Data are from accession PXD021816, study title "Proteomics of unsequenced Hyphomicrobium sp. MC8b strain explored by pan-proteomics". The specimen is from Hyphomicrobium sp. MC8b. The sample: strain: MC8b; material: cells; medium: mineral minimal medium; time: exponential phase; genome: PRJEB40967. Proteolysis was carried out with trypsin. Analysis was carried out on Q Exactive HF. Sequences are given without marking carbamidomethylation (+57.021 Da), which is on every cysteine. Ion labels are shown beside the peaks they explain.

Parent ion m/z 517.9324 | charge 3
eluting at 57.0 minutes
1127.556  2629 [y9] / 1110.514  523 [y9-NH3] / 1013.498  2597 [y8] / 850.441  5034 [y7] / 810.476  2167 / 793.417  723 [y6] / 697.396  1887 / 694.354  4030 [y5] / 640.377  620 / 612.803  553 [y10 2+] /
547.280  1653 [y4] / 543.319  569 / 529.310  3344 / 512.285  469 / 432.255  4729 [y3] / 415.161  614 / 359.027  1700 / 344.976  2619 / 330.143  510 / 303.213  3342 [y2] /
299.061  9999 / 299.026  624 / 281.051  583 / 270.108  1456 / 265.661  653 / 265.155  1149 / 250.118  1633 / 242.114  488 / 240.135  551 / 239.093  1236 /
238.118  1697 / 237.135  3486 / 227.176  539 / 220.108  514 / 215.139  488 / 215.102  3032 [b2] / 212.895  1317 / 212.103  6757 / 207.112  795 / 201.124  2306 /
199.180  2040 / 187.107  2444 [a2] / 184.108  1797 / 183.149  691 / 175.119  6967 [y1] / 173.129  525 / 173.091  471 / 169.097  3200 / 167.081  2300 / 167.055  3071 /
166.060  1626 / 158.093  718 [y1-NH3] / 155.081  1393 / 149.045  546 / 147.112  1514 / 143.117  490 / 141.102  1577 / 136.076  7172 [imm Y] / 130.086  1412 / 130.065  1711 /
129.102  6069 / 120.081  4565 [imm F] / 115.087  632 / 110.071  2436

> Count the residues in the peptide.
Residue count: 13.

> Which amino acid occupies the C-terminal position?
R, arginine.

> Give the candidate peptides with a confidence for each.
VDLPNYGVFDEKR
Conf.: 99%

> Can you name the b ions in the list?
b2.

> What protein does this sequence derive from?
Glutamine-dependent NAD(+) synthetase (nadE, A0A1I7NWT0, Hyphomicrobium facile), residues 116 to 128.

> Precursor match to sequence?
Using the theoretical m/z of 517.9316, one obtains an error of +1.6 ppm.